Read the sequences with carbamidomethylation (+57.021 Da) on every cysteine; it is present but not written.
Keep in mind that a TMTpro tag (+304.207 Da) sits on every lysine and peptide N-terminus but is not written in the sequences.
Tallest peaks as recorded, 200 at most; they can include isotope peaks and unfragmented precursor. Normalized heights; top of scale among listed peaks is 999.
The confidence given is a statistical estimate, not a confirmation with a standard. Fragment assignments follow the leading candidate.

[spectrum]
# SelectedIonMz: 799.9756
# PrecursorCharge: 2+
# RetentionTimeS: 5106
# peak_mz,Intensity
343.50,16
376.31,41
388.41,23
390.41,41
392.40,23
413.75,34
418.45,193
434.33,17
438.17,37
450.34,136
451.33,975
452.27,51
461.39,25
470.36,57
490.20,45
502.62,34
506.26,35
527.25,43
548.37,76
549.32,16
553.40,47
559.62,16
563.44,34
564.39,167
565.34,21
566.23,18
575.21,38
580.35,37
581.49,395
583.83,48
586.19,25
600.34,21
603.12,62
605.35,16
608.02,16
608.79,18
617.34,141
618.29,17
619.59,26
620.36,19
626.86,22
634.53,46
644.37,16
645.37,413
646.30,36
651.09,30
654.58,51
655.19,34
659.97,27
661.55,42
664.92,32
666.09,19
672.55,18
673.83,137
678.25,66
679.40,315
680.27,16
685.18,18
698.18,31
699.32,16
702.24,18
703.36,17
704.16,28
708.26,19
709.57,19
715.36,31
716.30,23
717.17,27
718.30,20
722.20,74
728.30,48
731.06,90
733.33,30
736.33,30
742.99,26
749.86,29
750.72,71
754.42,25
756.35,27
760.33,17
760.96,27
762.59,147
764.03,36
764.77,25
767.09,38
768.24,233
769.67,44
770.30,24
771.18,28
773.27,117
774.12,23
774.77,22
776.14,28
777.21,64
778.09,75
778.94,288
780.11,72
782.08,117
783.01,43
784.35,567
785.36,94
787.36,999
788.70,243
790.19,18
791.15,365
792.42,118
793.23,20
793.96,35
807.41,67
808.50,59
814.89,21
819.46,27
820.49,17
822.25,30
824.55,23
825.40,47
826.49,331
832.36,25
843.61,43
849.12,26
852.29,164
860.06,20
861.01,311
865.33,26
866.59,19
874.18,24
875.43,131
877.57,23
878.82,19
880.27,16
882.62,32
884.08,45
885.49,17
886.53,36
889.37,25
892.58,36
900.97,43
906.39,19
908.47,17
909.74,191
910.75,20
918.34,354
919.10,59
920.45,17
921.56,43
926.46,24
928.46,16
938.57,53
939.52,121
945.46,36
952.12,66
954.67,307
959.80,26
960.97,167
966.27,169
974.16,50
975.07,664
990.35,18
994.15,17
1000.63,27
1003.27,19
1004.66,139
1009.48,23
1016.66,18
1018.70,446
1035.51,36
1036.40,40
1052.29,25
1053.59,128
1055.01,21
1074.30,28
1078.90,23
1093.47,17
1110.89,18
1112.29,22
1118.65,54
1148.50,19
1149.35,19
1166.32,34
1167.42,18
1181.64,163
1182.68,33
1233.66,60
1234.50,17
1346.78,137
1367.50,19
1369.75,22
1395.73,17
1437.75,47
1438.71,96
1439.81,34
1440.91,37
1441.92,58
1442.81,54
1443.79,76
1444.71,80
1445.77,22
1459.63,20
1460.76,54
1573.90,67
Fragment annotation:
451.33,y1
548.37,y2
645.37,y3
792.42,y4
921.56,y5
1018.70,y6
1181.64,y7
418.45,b1
581.49,b2
954.67,b5
1000.63,y6-H2O
563.44,b2-H2O
390.41,a1
553.40,a2
791.15,parent-H2O^2
452.27,y1 iso1
549.32,y2 iso1
646.30,y3 iso1
793.23,y4 iso1
1182.68,y7 iso1
Leading candidate: LYPEFPPK - almost certain
Calculated mass: 1597.9365 Da; Error: +0.1 ppm; Bonds covered: 7 of 7; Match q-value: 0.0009; Protein's organism: Homo sapiens; Precursor neutral mass: 1597.937 Da

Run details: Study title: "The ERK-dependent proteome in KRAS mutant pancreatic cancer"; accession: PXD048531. The sample originates from Homo sapiens. Conditions of this sample: material: cultured cells; health: pancreatic ductal adenocarcinoma (KRAS mutant); extract: total peptides (global proteome); multiplexed conditions: SCH772984 1 uM vs vehicle (DMSO), 1 h and 24 h; fraction: 15. Peptides were generated by digestion with trypsin. MS2 spectra: CID, acquired on Orbitrap Fusion Lumos. The fragment scans are low resolution (about ±0.5 m/z).